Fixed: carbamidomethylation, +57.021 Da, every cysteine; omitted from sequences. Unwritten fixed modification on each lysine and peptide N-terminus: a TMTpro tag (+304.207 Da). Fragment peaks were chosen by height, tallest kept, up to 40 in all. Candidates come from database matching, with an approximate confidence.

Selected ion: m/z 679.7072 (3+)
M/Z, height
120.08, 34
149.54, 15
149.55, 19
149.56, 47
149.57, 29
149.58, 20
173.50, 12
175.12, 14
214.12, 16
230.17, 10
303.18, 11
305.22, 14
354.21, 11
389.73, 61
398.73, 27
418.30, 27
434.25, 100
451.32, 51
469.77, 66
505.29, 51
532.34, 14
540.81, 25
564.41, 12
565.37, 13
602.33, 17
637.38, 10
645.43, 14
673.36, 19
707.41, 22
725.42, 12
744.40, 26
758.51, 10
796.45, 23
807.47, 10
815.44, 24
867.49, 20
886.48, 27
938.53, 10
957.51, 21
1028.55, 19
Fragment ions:
m/z 175.12: y1
m/z 303.18: y2
m/z 602.33: y5
m/z 673.36: y6
m/z 744.40: y7
m/z 815.44: y8
m/z 886.48: y9
m/z 957.51: y10
m/z 1028.55: y11
m/z 725.42: b4
m/z 796.45: b5
m/z 867.49: b6
m/z 938.53: b7
m/z 707.41: b4-18
m/z 214.12: int. AAA
m/z 305.22: whole tag
Assignment: YGLSAAAAAAAAAAAVEQR
Conf.: firm
Molecular formula: C82[13C]7H146N24[15N]2O28; Calculated mass: 2036.0975 Da; Precursor error: +1.1 ppm; Share of listed intensity explained: 30%; Cleavages seen: 13 of 18; Protein's organism: Mus musculus; Measured neutral mass: 2036.100 Da; Order not shown by the fragments: Y1-S4, A15-E17

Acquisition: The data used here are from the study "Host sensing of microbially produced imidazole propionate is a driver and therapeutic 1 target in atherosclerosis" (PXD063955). The sample is from Mus musculus. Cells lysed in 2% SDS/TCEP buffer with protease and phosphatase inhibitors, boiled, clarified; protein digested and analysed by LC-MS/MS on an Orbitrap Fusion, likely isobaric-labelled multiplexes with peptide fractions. Protease: trypsin. MS instrument: Orbitrap Fusion | fragmentation: HCD.